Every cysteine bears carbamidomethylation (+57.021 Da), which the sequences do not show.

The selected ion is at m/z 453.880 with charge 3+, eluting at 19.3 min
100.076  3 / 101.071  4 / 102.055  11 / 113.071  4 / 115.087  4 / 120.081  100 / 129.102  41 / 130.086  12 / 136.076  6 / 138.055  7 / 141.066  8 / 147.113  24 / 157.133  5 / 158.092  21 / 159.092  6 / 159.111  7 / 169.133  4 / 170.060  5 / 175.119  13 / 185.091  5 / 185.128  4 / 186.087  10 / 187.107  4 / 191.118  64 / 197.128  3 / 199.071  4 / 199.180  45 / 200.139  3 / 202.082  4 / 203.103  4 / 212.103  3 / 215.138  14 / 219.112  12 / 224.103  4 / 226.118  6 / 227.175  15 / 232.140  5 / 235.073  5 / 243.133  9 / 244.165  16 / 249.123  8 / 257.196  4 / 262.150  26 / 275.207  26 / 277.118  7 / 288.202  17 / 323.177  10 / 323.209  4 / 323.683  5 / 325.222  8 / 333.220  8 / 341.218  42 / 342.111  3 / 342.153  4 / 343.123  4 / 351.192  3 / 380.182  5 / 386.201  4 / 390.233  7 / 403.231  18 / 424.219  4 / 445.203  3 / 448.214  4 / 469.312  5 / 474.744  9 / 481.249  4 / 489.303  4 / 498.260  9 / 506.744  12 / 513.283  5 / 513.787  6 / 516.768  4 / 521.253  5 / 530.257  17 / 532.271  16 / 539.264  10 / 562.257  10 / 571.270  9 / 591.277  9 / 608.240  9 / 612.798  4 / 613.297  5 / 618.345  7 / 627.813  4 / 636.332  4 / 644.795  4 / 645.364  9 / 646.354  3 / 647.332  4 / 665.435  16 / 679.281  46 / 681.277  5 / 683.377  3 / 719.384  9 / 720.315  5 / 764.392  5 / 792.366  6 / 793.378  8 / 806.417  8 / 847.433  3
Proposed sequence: AFETM(+15.99)QM(+15.99)VDKK
Est. probability: 0.99
PTMs: oxidation on M5 and oxidation on M7
Molecular formula: C57H94N14O20S2
Explained intensity: 37%
Cleavages seen: 9 of 10
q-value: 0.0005
Marked peaks:
101.07 → imm. Q
102.06 → imm. E
120.08 → imm. F
129.10 → y_1-H2O+
130.09 → y_1-NH3+
147.11 → y_1+
187.11 → y_3-NH3++
191.12 → a_2+
219.11 → b_2+
257.20 → y_2-H2O+
275.21 → y_2+
390.23 → y_3+
474.74 → y_8-CH4SO++
489.30 → y_4+
506.74 → y_8++
539.26 → y_9-CH4SO++
562.26 → y_9-H2O++
571.27 → y_9++
612.80 → y_10-CH4SO++
613.30 → y_10-CH4SO++ isotope
636.33 → y_5+
644.80 → y_10++
764.39 → y_6+
847.43 → y_7-CH4SO+

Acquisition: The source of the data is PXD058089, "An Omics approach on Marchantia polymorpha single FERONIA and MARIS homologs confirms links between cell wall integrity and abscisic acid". Organism(s): Marchantia polymorpha. The sample: run type: fraction series; material: thallus with rhizoids; pooled conditions: Tak-1, Tak-2, Mpfer-1, Mpmri-1; extract: strong cation exchange fractionation; fraction: SCX fraction 6. Digestion was done with trypsin. Instrument = Q Exactive Plus; fragmentation = HCD.